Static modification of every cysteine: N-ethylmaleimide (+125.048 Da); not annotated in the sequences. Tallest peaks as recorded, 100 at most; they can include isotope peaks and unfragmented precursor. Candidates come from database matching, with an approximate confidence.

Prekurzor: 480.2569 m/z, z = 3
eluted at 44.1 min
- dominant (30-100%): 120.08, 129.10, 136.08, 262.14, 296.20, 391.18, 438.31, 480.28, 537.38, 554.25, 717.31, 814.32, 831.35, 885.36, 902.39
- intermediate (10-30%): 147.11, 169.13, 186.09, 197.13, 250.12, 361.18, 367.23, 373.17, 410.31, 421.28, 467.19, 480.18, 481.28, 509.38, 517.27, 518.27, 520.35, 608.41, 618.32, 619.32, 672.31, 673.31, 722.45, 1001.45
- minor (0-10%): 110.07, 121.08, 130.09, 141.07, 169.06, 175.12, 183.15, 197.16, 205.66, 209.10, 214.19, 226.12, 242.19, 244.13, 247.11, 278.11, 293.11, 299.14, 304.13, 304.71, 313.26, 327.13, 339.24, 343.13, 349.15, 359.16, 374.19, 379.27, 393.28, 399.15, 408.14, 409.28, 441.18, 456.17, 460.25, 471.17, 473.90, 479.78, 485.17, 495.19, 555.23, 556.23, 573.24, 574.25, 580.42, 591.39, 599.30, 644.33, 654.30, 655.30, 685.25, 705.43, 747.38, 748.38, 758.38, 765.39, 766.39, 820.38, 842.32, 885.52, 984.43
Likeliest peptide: KIPVVANYYEDK
ID confidence: likely
Other contenders: KLPVVANYYEDK (long shot)
Leucine and isoleucine cannot be told apart here.
Identified fragments under the best match:
- 129.10: y1-H2O+
- 130.09: y1-NH3+
- 136.08: imm Y
- 147.11: y1+
- 169.13: internal PV-CO
- 186.09: internal AN
- 197.13: internal PV
- 214.19: a2+
- 242.19: b2+
- 244.13: y2-H2O+
- 250.12: internal NY-CO
- 262.14: y2+
- 278.11: internal NY
- 293.11: internal YE
- 296.20: b6-NH3++
- 299.14: internal YY-CO
- 304.71: b6++
- 327.13: internal YY
- 339.24: b3+
- 349.15: internal ANY
- 359.16: y5++
- 367.23: internal PVVA
- 373.17: y3-H2O+
- 391.18: y3+
- 408.14: internal YED
- 409.28: internal IPVV
- 410.31: a4+
- 421.28: b4-NH3+
- 438.31: b4+
- 441.18: internal NYY
- 456.17: internal YYE
- 481.28: internal PVVAN
- 509.38: a5+
- 520.35: b5-NH3+
- 537.38: b5+
- 554.25: y4+
- 580.42: a6+
- 591.39: b6-NH3+
- 599.30: y10++
- 608.41: b6+
- 705.43: b7-NH3+
- 717.31: y5+
- 722.45: b7+
- 814.32: y6-NH3+
- 831.35: y6+
- 885.36: y7-NH3+
- 885.52: b8+
- 902.39: y7+
- 984.43: y8-NH3+
- 1001.45: y8+
Apparently also in the isolation window: AHGGYSVFTGVGER, 3+, precursor 479.57. Ions: y1+ 175.12, b2+ 209.10, y3+ 361.18, y4+ 460.25, y5+ 517.27, b6+ 573.24, y6+ 618.32, b7+ 672.31, y7+ 765.39

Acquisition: The study's record names Yarrowia lipolytica and Rhodotorula toruloides. Proteins were cut into peptides with trypsin. Peptide fragmentation: HCD.